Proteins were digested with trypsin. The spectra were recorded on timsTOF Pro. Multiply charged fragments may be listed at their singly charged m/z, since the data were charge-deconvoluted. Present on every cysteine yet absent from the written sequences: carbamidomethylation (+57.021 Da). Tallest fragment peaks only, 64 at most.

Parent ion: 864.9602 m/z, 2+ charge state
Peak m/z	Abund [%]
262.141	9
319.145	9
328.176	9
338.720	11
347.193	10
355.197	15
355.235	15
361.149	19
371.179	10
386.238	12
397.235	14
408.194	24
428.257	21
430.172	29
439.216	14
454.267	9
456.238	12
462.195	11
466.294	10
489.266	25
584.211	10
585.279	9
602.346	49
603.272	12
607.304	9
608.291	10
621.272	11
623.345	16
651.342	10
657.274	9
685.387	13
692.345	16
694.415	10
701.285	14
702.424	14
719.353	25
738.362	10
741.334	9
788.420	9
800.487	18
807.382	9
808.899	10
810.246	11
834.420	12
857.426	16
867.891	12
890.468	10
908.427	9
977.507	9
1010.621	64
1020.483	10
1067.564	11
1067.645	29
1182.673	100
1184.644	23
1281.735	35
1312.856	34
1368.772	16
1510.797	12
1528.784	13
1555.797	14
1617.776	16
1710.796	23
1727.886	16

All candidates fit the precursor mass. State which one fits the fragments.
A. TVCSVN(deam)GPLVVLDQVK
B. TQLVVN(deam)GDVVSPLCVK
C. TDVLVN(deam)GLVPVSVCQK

A fits best.

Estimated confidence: high
Ions assigned: b3 at 361.149, b4-H2O at 430.172, y4 at 489.266, y5 at 602.346, b7-H2O at 701.285, y7 at 800.487, y9 at 1010.621, y10 at 1067.645, y11 at 1182.673, y12 at 1281.735, y13 at 1368.772, y14-H2O at 1510.797, y14 at 1528.784